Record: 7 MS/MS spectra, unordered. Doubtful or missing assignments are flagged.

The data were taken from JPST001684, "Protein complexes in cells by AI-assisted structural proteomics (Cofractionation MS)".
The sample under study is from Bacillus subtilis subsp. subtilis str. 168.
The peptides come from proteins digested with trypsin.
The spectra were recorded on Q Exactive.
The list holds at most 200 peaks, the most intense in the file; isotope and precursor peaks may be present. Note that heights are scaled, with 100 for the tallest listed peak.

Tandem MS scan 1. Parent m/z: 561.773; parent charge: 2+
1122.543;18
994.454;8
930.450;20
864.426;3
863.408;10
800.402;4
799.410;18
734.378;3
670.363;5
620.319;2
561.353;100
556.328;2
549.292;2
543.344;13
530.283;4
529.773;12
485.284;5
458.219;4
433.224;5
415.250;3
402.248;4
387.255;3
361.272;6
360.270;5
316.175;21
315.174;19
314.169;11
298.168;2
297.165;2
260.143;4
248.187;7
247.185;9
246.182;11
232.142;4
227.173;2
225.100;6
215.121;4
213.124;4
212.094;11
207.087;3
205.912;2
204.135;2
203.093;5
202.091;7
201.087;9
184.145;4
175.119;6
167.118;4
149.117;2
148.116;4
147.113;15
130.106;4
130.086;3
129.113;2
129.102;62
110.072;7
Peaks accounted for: 175.12 (y1) | 232.14 (y2) | 402.25 (y4) | 549.29 (y5) | 620.32 (y6) | 734.38 (y7) | 863.41 (y8) | 994.45 (y9) | 260.14 (b2) | 485.28 (y5-CH4SO) | 670.36 (y7-CH4SO) | 799.41 (y8-CH4SO) | 930.45 (y9-CH4SO) | 529.77 (parent-CH4SO 2+) | 1122.54 (parent) | 129.11 (R immonium)
Putative IDs:
1) KMENAM(ox)GLGR (high, 90%)
Modifications: oxidation on M6
Theoretical neutral mass: 1121.5321 Da
Cleavages seen: 8 of 9
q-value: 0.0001
Protein's organism: Bacillus subtilis

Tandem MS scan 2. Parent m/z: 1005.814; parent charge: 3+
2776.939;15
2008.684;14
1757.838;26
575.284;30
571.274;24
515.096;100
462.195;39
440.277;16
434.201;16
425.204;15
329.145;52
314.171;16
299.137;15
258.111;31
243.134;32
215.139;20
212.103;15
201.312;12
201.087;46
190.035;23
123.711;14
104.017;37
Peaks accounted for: 440.28 (y3) | 243.13 (b2) | 314.17 (b3) | 571.27 (b5) | 425.20 (b4-H2O) | 215.14 (a2) | 299.14 (internal PNS) | 329.15 (internal AEQ) | 462.20 (internal PNSY) | 575.28 (internal PNSYI)
Putative IDs:
1) ELAEQIPNSYIPM(ox)QFDNTANPDAHRK (low, 60%)
2) something else (low, 40%)

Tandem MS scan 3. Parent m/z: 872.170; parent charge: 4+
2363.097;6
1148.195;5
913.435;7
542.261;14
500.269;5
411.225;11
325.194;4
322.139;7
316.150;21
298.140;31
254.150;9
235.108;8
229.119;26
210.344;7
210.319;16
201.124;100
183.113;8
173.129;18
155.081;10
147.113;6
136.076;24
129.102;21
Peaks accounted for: 147.11 (y1) | 542.26 (y4) | 229.12 (b2) | 316.15 (b3) | 500.27 (b5) | 129.10 (y1-H2O) | 298.14 (b3-H2O) | 411.23 (b4-H2O) | 201.12 (a2) | 155.08 (internal PG) | 235.11 (internal AY) | 254.15 (internal PGV) | 322.14 (internal AYS) | 136.08 (Y immonium)
Putative IDs:
1) DLSLAYSPGVAEPC[+71.0371]KDIHEDINKVYDYTMK (low, 60%)
2) something else (low, 40%)

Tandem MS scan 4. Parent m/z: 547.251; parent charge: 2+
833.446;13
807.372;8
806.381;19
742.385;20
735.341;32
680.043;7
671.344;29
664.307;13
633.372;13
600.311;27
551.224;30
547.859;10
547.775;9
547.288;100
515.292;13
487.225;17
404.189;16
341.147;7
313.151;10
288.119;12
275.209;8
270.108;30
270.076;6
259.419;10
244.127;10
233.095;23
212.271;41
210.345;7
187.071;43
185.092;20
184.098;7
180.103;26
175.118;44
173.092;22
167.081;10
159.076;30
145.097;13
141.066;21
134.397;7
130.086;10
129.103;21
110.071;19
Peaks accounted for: 175.12 (y1) | 404.19 (y3) | 551.22 (y4) | 664.31 (y5) | 735.34 (y6) | 806.38 (y7) | 187.07 (b2) | 288.12 (b3) | 487.23 (y4-CH4SO) | 600.31 (y5-CH4SO) | 671.34 (y6-CH4SO) | 742.39 (y7-CH4SO) | 270.11 (b3-H2O) | 341.15 (b4-H2O) | 159.08 (a2) | 244.13 (internal TAA)
Putative IDs:
1) GETAAIM(ox)NDR (very high, 99%)
Modifications: oxidation on M7
Theoretical neutral mass: 1092.4870 Da
Cleavages seen: 7 of 9
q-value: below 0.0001
Protein's organism: Bacillus subtilis

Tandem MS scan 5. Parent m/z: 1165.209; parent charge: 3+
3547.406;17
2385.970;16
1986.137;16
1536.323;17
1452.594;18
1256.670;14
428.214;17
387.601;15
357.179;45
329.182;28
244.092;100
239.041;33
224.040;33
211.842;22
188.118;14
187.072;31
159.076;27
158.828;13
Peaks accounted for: 187.07 (b2) | 244.09 (b3) | 357.18 (b4) | 428.21 (b5) | 159.08 (a2) | 329.18 (a4)
Putative IDs:
1) DAGIAPEEIDYINAHGTSTYYNDKYETMAIK (low, 60%)
2) something else (low, 40%)

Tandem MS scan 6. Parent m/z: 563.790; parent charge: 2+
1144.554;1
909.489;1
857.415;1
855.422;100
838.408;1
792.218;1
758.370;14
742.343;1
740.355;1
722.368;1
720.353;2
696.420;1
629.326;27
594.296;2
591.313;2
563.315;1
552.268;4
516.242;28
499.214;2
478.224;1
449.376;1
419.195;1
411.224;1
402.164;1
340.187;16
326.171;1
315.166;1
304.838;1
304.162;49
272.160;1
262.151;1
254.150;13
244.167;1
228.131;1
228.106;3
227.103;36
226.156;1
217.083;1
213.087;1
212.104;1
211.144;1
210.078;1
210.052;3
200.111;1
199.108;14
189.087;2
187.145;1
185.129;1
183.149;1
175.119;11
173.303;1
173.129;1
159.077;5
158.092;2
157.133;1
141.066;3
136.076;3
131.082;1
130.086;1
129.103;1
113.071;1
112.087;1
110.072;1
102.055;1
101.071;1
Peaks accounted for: 175.12 (y1) | 304.16 (y2) | 516.24 (y4) | 629.33 (y5) | 315.17 (y5 2+) | 758.37 (y6) | 855.42 (y7) | 159.08 (b2) | 272.16 (b3) | 158.09 (y1-NH3) | 402.16 (y3-NH3) | 499.21 (y4-NH3) | 740.36 (y6-H2O) | 141.07 (b2-H2O) | 254.15 (b3-H2O) | 131.08 (a2) | 244.17 (a3) | 183.15 (internal IP-CO) | 199.11 (internal PE-CO) | 211.14 (internal IP) | 213.09 (internal PD) | 227.10 (internal PE) | 326.17 (internal LPD) | 340.19 (internal IPE) | 552.27 (internal PELPD) | 102.06 (E immonium) | 112.09 (R-NH3 immonium) | 200.11 (internal PE-CO isotope) | 228.11 (internal PE isotope)
Putative IDs:
1) ASIPELPDER (very high, 99%)
Modifications: none
Theoretical neutral mass: 1125.5666 Da
Cleavages seen: 7 of 9
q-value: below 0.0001
Protein's organism: Bacillus subtilis

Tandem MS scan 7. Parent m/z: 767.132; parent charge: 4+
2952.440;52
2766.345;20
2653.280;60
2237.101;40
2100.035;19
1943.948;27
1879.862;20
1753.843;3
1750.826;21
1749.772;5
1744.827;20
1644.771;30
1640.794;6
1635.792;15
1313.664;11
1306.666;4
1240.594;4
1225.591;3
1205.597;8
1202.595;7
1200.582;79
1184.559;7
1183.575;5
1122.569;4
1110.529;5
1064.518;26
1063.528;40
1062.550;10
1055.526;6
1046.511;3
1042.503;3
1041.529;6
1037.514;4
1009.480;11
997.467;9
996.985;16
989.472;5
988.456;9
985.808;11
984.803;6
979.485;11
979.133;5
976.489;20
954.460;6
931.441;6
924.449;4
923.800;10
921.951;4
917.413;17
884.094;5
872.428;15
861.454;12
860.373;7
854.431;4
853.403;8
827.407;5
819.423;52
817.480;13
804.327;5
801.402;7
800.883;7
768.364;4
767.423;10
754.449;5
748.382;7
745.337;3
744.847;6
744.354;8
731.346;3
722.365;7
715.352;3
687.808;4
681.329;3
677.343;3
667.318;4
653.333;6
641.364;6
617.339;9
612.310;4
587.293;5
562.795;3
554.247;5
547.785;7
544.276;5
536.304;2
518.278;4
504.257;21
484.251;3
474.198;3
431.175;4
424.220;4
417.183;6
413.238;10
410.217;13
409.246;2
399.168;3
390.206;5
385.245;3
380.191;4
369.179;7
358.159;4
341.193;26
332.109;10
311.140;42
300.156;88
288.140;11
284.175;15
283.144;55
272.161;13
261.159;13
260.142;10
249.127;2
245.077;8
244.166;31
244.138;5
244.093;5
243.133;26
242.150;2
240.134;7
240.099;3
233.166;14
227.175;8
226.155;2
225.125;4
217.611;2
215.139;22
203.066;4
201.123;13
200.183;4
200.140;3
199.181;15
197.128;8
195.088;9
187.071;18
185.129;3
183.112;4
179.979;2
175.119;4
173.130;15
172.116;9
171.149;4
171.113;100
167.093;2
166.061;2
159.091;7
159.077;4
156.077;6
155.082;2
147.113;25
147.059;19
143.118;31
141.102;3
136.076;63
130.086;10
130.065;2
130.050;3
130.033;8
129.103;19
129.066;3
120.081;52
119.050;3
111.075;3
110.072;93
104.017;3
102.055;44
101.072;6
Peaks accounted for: 147.11 (y1) | 284.18 (y2) | 341.19 (y3) | 504.26 (y4) | 617.34 (y5) | 748.38 (y6) | 861.45 (y7) | 976.49 (y8) | 1063.53 (y9) | 1200.58 (y10) | 1313.66 (y11) | 1644.77 (y14) | 872.43 (y15 2+) | 921.95 (y16 2+) | 1943.95 (y17) | 2100.04 (y19) | 2237.10 (y20) | 1183.58 (y21 2+) | 2653.28 (y23) | 2766.35 (y24) | 2952.44 (y26) | 984.80 (y26 3+) | 171.11 (b2) | 300.16 (b3) | 413.24 (b4) | 587.29 (b5) | 1122.57 (b10) | 612.31 (b11 2+) | 129.10 (y1-H2O) | 130.09 (y1-NH3) | 731.35 (y6-NH3) | 1046.51 (y9-NH3) | 1041.53 (y19-H2O 2+) | 1110.53 (y20-NH3 2+) | 1205.60 (b11-H2O) | 143.12 (a2) | 272.16 (a3) | 385.25 (a4) | 159.08 (internal GE-CO) | 167.09 (internal HG-CO) | 173.13 (internal VT-CO) | 183.11 (internal VT-H2O) | 187.07 (internal GE) | 195.09 (internal HG) | 201.12 (internal VT) | 203.07 (internal SD) | 215.14 (internal EL-CO) | 225.13 (internal EL-H2O) | 243.13 (internal EL) | 245.08 (internal DE) | 260.14 (internal LC[+71.0371]-CO) | 288.14 (internal LC[+71.0371]) | 332.11 (internal SDE) | 358.16 (internal DEI) | 380.19 (internal LEH) | 399.17 (internal ELC[+71.0371]-H2O) | 417.18 (internal ELC[+71.0371]) | 431.18 (internal VSDE) | 474.20 (internal GELC[+71.0371]) | 102.06 (E immonium) | 110.07 (H immonium) | 136.08 (Y immonium) | 111.08 (H immonium isotope) | 172.12 (b2 isotope) | 244.14 (internal EL isotope)
Putative IDs:
1) LGELC[+71.0371]LEHGVTVVSDEIHSDLMLYGHK (high, 90%)
Protein's organism: Bacillus subtilis